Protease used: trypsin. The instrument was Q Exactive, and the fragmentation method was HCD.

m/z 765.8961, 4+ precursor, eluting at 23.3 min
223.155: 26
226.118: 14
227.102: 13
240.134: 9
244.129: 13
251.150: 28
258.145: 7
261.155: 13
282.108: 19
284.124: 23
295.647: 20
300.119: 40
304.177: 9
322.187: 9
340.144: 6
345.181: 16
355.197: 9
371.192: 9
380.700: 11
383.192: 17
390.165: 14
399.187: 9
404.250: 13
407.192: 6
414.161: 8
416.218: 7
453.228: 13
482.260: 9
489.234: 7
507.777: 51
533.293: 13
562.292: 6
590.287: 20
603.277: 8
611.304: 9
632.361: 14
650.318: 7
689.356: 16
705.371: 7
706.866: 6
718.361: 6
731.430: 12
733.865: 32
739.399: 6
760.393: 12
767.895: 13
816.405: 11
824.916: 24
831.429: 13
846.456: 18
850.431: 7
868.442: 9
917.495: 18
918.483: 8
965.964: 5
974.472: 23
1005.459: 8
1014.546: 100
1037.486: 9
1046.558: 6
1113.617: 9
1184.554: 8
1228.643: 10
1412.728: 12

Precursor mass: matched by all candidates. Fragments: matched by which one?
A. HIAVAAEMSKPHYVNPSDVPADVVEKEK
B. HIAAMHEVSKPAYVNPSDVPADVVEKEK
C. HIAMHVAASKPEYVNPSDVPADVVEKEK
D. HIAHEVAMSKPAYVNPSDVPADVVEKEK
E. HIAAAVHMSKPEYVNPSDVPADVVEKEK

Chosen: C (HIAMHVAASKPEYVNPSDVPADVVEKEK). A count of matched b and y ions gives 18 for A, 18 for B, 28 for C, 18 for D and 21 for E.

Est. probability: 99%
Identified fragments:
223.16,a2
227.10,int PE
251.15,b2
258.15,y2-H2O
282.11,int PSD-H2O
284.12,int PAD
295.65,b5²⁺
300.12,int PSD
304.18,b3-H2O
322.19,b3
340.14,int AMH
345.18,b6²⁺
355.20,int KPE
380.70,b7²⁺
383.19,int DVPA
390.17,int PEY
399.19,int PSDV
404.25,y3
414.16,int NPSD
416.22,b8²⁺
453.23,b4
482.26,int PADVV
489.23,int PEYV
507.78,y9²⁺
533.29,y4
562.29,a5
590.29,b5
603.28,int PEYVN
611.30,int PADVVE
632.36,y5
689.36,b6
706.87,y13²⁺
718.36,b13²⁺
731.43,y6
760.39,b7
767.90,b14²⁺
816.41,b15-NH3²⁺
824.92,b15²⁺
831.43,b8
846.46,y7
917.50,y8
965.96,b18-NH3²⁺
974.47,b18²⁺
1014.55,y9
1046.56,b10
1113.62,y10
1228.64,y11
1412.73,y13